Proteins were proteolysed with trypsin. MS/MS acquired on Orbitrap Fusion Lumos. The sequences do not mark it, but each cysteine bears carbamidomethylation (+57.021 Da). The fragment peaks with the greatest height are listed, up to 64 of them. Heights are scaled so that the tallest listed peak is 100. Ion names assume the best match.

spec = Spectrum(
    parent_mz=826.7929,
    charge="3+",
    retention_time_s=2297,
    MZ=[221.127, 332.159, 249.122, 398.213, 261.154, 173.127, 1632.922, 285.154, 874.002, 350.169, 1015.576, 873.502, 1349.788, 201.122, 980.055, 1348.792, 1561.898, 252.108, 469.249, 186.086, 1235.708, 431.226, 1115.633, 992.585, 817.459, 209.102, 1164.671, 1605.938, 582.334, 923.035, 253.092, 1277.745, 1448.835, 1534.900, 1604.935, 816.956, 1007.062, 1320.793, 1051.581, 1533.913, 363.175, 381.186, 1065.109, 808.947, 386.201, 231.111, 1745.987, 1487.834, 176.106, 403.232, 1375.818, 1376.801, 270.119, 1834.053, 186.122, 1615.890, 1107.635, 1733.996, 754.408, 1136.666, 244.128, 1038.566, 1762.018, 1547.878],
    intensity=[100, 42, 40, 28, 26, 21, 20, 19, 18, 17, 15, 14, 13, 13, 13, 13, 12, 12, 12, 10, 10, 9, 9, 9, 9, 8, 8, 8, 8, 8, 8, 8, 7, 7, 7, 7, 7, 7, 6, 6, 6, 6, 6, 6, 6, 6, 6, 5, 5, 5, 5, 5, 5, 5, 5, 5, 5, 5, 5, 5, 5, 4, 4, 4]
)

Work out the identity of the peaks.
261.154: y2 +NK; 398.213: y3 +H; 469.249: y4 +A; 582.334: y5 +L; 992.585: y9; 1375.818: y12 +VQR; 1632.922: y14 +QE; 816.956: y14(2+); 1745.987: y15 +I; 873.502: y15(2+); 923.035: y16(2+) +V; 980.055: y17(2+) +N; 1015.576: y18(2+) +A; 1065.109: y19(2+) +V; 1115.633: y20(2+) +T; 249.122: b2 +TF; 350.169: b3 +T; 244.128: y2-NH3; 381.186: y3-NH3; 1487.834: y13-NH3; 1615.890: y14-NH3; 1007.062: y18-NH3(2+); 231.111: b2-H2O; 332.159: b3-H2O; 431.226: b4-H2O; 221.127: a2; 173.127: int(TV-CO); 186.086: int(AN); 201.122: int(TV); 209.102: int(AH); 252.108: int(HN); 285.154: int(VAN); 386.201: int(TVAN); 817.459: y14(2+) isotope; 874.002: y15(2+) isotope

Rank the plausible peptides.
  TFTVANVIQEVQRPTLVLAHNK (0.99)